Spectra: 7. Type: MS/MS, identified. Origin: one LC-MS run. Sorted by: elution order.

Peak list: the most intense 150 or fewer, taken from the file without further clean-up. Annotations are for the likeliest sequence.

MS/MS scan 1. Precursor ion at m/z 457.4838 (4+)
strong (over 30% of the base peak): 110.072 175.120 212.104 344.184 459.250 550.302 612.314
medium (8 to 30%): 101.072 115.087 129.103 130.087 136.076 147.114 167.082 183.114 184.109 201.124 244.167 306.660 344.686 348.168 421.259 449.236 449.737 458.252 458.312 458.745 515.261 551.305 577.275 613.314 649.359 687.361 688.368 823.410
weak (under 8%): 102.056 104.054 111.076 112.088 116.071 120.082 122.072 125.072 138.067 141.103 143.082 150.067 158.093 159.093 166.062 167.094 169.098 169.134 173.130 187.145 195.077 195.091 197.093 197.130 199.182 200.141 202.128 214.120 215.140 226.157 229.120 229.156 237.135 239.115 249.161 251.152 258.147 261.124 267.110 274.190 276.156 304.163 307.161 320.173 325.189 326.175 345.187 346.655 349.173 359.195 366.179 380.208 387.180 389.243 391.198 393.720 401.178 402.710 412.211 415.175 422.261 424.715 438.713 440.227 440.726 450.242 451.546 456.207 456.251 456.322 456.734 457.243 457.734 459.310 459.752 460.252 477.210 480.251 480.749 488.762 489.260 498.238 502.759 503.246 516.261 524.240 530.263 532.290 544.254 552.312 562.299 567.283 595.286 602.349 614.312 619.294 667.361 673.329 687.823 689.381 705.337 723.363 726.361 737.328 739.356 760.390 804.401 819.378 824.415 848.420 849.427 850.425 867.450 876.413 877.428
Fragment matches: y1+ at 175.120, y2+ at 304.163, y4+ at 515.261, y5+ at 612.314, y5++ at 306.660, y6+ at 726.361, y7+ at 823.410, y7++ at 412.211, y11++ at 619.294, y12++ at 687.823, b2+ at 226.157, b8+ at 867.450, b9++ at 502.759, y1-NH3+ at 158.093, y3-NH3+ at 401.178, y4-NH3+ at 498.238, y5-NH3+ at 595.286, int(PNL) at 325.189, int(HGYG) at 415.175, immonium E at 102.056, immonium H at 110.072, immonium R-NH3 at 112.088, immonium Y at 136.076, immonium H isotope at 111.076, y5++ isotope at 307.161, y4+ isotope at 516.261, y5+ isotope at 613.314, y5+ 2nd isotope at 614.312, y7+ isotope at 824.415
Likeliest peptide: KPNLHGYGHPNPPNER, 0.99
Neutral mass: 1825.906 Da
Stretches of unproven order: K1-P2, N3-L4, G6-G8, P13-N14

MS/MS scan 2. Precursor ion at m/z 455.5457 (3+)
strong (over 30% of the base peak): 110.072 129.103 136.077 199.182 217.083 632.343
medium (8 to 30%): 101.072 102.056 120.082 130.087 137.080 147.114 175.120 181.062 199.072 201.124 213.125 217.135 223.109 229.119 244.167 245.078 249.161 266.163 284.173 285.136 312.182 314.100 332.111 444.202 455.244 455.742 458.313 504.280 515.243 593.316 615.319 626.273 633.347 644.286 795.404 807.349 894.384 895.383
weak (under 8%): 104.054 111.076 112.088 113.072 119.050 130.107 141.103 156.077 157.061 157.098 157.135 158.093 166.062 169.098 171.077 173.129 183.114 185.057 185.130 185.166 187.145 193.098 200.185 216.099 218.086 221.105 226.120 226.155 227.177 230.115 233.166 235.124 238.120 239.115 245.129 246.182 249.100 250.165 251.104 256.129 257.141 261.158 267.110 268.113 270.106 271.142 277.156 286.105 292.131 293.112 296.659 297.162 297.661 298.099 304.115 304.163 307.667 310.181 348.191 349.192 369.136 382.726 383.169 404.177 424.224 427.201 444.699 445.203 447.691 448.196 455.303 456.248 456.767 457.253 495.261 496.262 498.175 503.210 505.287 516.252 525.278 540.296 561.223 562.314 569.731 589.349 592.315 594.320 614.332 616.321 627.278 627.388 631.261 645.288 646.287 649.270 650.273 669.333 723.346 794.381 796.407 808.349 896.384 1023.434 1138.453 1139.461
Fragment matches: y1+ at 147.114, y2+ at 284.173, y3+ at 444.202, y4+ at 515.243, y5+ at 644.286, y6+ at 807.349, y6++ at 404.177, y7+ at 894.384, y7++ at 447.691, y8+ at 1023.434, y9+ at 1138.453, y9++ at 569.731, y10++ at 626.273, b2+ at 227.177, y1-H2O+ at 129.103, y1-NH3+ at 130.087, y2-H2O+ at 266.163, y8-H2O++ at 503.210, y9-NH3++ at 561.223, a2+ at 199.182, int(DES-H2O) at 314.100, int(DES) at 332.111, int(AC[+57.0215]H) at 369.136, int(EAC[+57.0215]H) at 498.175, immonium E at 102.056, immonium H at 110.072, immonium Y at 136.077, immonium H isotope at 111.076, y1-H2O+ isotope at 130.107, immonium Y isotope at 137.080, a2+ isotope at 200.185, y3+ isotope at 445.203, y7++ isotope at 448.196, y5+ isotope at 645.288, y5+ 2nd isotope at 646.287, y6+ isotope at 808.349, y7+ isotope at 895.383, y7+ 2nd isotope at 896.384, y9+ isotope at 1139.461
Likeliest peptide: LIDESYEAC[+57.0215]HK, 0.99
Neutral mass: 1363.615 Da
Stretches of unproven order: none

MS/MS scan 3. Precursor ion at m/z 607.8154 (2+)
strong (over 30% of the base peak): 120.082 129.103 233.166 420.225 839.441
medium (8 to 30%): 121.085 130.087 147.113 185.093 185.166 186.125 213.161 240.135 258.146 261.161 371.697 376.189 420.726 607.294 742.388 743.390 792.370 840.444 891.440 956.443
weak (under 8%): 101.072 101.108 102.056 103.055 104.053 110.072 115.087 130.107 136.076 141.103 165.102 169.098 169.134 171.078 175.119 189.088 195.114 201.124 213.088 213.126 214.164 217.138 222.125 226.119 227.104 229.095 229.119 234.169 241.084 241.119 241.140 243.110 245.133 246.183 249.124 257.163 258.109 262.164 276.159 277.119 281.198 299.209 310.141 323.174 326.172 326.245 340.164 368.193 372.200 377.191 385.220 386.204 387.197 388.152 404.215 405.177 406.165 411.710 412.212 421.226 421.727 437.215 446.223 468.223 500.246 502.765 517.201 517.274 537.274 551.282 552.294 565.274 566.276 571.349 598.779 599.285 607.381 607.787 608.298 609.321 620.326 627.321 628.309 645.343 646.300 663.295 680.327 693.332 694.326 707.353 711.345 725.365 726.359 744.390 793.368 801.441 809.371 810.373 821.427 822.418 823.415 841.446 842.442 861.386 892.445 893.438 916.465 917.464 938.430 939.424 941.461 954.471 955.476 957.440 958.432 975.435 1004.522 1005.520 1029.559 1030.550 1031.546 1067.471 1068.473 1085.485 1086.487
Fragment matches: y1+ at 147.113, y4+ at 517.274, y5++ at 323.174, y6+ at 742.388, y6++ at 371.697, y7+ at 839.441, y7++ at 420.225, y8+ at 954.471, b2+ at 261.161, b3+ at 376.189, y1-H2O+ at 129.103, y1-NH3+ at 130.087, y2-H2O+ at 257.163, y2-NH3+ at 258.146, y3-H2O+ at 385.220, y3-NH3+ at 386.204, y4-NH3+ at 500.246, y5-NH3+ at 628.309, y6-NH3+ at 725.365, y7-NH3+ at 822.418, y7-NH3++ at 411.710, a2+ at 233.166, int(DP-CO) at 185.093, int(PP) at 195.114, int(LD-CO) at 201.124, int(DP) at 213.088, int(PQ) at 226.119, int(LD) at 229.119, int(QN) at 243.110, int(DPP) at 310.141, int(LDP) at 326.172, int(PQN) at 340.164, int(PPQN) at 437.215, int(PQNQ) at 468.223, int(PPQNQ) at 565.274, int(PPQNQQ) at 693.332, immonium Q at 101.072, immonium K at 101.108, immonium F at 120.082, immonium F isotope at 121.085, y1-H2O+ isotope at 130.107, a2+ isotope at 234.169, b2+ isotope at 262.164, y6++ isotope at 372.200, b3+ isotope at 377.191, y7-NH3++ isotope at 412.212, y7++ isotope at 420.726, y7++ 2nd isotope at 421.226, y7++ 3rd isotope at 421.727, int(PPQNQ) isotope at 566.276, y6+ isotope at 743.390, y6+ 2nd isotope at 744.390, y7-NH3+ isotope at 823.415, y7+ isotope at 840.444, y7+ 2nd isotope at 841.446, y7+ 3rd isotope at 842.442, y8+ isotope at 955.476
Likeliest peptide: FLDPPQNQQK, 0.99
Neutral mass: 1213.616 Da
Stretches of unproven order: F1-L2, N7-Q9
Further peaks fit a co-eluting peptide: KEFEEFQEK [z=2] - y2+ at 276.159, y3+ at 404.215, y4+ at 551.282, y5+ at 680.327, y6+ at 809.371, b6+ at 810.373, b7+ at 938.430, y7+ at 956.443, b8+ at 1067.471, y8+ at 1085.485

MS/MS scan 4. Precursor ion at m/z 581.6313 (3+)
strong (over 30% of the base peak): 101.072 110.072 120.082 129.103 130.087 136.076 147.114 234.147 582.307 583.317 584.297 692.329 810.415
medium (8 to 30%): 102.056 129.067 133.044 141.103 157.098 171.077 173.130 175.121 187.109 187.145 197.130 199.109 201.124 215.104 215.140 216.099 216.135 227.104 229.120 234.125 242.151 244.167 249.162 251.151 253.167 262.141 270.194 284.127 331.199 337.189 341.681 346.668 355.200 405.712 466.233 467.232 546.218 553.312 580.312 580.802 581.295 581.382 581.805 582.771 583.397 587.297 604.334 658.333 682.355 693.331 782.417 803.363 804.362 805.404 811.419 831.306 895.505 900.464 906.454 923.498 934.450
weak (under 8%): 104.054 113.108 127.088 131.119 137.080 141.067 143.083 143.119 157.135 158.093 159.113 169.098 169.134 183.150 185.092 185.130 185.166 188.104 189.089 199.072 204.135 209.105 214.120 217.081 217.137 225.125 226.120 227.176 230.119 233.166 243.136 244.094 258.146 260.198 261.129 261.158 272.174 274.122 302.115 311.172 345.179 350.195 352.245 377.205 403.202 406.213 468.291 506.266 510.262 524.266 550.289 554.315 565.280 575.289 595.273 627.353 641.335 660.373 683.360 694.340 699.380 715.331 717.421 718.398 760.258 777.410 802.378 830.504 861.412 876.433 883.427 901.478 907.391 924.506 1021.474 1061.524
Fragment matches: y1+ at 147.114, y2+ at 262.141, y4+ at 466.233, y5+ at 595.273, y6+ at 692.329, y6++ at 346.668, y9+ at 1061.524, b2+ at 270.194, b5+ at 553.312, b6+ at 682.355, b6++ at 341.681, b7+ at 810.415, b7++ at 405.712, b8+ at 923.498, y1-H2O+ at 129.103, y1-NH3+ at 130.087, y7-H2O+ at 802.378, y7-NH3+ at 803.363, b2-NH3+ at 253.167, b2-NH3++ at 127.088, b3-H2O++ at 175.121, a7+ at 782.417, a8+ at 895.505, int(PAD) at 284.127, int(PEGFD) at 546.218, immonium Q at 101.072, immonium E at 102.056, immonium F at 120.082, b7++ isotope at 406.213, b5+ isotope at 554.315, b6+ isotope at 683.360, y6+ isotope at 693.331, y6+ 2nd isotope at 694.340, y7-NH3+ isotope at 804.362, b7+ isotope at 811.419, b8+ isotope at 924.506
Likeliest peptide: LRPADEQLQPEGFDK, 0.99
Neutral mass: 1741.872 Da
Stretches of unproven order: L1-R2, P3-D5, G12-F13

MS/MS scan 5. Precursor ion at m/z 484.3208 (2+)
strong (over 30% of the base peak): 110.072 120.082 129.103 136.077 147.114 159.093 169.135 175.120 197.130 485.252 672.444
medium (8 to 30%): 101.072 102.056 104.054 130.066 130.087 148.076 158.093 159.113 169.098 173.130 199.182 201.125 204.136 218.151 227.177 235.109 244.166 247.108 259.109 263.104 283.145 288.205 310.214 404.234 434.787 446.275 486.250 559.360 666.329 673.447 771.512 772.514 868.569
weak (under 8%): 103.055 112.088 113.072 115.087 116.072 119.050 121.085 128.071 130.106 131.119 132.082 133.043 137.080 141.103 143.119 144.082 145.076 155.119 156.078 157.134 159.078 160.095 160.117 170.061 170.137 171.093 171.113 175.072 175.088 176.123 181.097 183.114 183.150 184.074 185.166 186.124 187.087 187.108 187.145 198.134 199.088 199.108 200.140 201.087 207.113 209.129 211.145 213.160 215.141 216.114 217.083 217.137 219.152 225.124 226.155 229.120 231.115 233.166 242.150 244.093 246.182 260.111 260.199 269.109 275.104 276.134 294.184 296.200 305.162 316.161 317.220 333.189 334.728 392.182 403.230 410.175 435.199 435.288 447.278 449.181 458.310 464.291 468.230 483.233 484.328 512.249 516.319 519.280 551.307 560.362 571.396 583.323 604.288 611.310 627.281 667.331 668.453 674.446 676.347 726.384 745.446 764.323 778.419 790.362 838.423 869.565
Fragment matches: y1+ at 175.120, y3+ at 333.189, y4+ at 446.275, y5+ at 559.360, y6+ at 672.444, y7+ at 771.512, y8+ at 868.569, y8++ at 434.787, b2+ at 197.130, b3+ at 296.200, y1-NH3+ at 158.093, y3-NH3+ at 316.161, a2+ at 169.135, int(PVL) at 310.214, immonium R-NH3 at 112.088, a2+ isotope at 170.137, y1+ isotope at 176.123, b2+ isotope at 198.134, y8++ isotope at 435.288, y4+ isotope at 447.278, y5+ isotope at 560.362, y6+ isotope at 673.447, y6+ 2nd isotope at 674.446, y7+ isotope at 772.514, y8+ isotope at 869.565
Likeliest peptide: VPVLLLSAR, 0.99
Neutral mass: 966.627 Da
Stretches of unproven order: S7-A8

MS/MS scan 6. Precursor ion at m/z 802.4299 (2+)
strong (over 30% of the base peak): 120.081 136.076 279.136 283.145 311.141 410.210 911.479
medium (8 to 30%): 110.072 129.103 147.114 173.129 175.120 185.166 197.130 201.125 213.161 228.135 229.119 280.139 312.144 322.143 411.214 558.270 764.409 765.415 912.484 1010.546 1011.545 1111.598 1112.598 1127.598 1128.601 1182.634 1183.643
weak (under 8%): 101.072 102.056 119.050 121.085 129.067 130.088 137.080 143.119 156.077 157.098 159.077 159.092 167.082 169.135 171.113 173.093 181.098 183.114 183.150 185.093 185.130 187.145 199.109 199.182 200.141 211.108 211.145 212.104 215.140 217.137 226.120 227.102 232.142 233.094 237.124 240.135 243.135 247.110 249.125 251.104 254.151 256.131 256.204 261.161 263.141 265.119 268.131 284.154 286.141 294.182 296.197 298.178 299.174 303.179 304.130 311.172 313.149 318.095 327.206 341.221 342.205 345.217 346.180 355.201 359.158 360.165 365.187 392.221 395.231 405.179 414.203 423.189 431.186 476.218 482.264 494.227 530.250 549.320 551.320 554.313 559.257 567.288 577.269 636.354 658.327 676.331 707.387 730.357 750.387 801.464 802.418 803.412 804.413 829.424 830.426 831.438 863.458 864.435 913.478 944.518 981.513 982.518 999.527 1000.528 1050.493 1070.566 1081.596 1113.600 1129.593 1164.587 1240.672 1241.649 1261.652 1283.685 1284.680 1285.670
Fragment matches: y1+ at 175.120, y5+ at 567.288, y6+ at 730.357, y7+ at 829.424, y9+ at 999.527, y10+ at 1070.566, y11+ at 1127.598, y12+ at 1240.672, b2+ at 251.104, y9-H2O+ at 981.513, b2-H2O+ at 233.094, b3-H2O+ at 346.180, immonium Y at 136.076, immonium Y isotope at 137.080, y7+ isotope at 830.426, y9-H2O+ isotope at 982.518, y9+ isotope at 1000.528, y11+ isotope at 1128.601
Likeliest peptide: YSLLGAGIVYGAYTR, 0.90
Neutral mass: 1602.845 Da
Stretches of unproven order: Y1-S2, G7-I8, G11-T14
Further peaks fit a co-eluting peptide: TGYTATVFGASGFLGR [z=2] - b2+ at 159.077, y2+ at 232.142, b3+ at 322.143, b4+ at 423.189, b5+ at 494.227, y5+ at 549.320, y6+ at 636.354, y7+ at 707.387, y8+ at 764.409, y9+ at 911.479, y10+ at 1010.546, y11+ at 1111.598, y12+ at 1182.634, y13+ at 1283.685

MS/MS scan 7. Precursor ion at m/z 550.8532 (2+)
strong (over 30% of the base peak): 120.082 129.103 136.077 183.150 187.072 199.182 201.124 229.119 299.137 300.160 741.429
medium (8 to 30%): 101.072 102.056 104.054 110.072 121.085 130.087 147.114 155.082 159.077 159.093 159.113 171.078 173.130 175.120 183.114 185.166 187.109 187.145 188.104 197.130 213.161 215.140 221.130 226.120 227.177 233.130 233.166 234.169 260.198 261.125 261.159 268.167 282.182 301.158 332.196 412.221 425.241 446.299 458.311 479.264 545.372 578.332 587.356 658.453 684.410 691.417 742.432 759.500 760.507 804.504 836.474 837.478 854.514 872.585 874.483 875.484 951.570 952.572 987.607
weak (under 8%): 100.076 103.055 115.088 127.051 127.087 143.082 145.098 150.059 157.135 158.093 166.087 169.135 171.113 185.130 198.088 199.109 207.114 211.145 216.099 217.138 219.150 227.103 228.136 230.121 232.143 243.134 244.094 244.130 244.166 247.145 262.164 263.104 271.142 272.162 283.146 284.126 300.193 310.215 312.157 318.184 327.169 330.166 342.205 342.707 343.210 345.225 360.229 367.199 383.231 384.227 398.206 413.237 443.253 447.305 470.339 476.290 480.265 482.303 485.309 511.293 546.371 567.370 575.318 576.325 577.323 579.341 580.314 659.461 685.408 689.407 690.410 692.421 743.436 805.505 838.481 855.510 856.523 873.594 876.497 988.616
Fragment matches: y1+ at 147.114, y2+ at 260.198, y4+ at 446.299, y5+ at 545.372, y6+ at 658.453, y7+ at 759.500, y8+ at 872.585, y9+ at 987.607, b2+ at 229.119, b3+ at 342.205, b4+ at 443.253, y1-H2O+ at 129.103, y1-NH3+ at 130.087, y9-H2O++ at 485.309, b4-H2O+ at 425.241, a2+ at 201.124, b2+ isotope at 230.121, b3+ isotope at 343.210, y4+ isotope at 447.305, y5+ isotope at 546.371, y6+ isotope at 659.461, y7+ isotope at 760.507, y8+ isotope at 873.594, y9+ isotope at 988.616
Likeliest peptide: IDLTLVSVLK, 0.99
Neutral mass: 1099.692 Da
Stretches of unproven order: S7-V8

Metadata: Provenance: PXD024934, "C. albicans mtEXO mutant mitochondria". Material from Candida albicans was analysed. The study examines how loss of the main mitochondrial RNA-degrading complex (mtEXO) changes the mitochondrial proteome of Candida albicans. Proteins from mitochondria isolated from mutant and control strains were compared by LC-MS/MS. Recorded for this sample: material: isolated mitochondria; extract: FASP trypsin digest. The digest was prepared with trypsin. Mass spectrometer: LTQ Orbitrap Elite. Fragmentation method: HCD.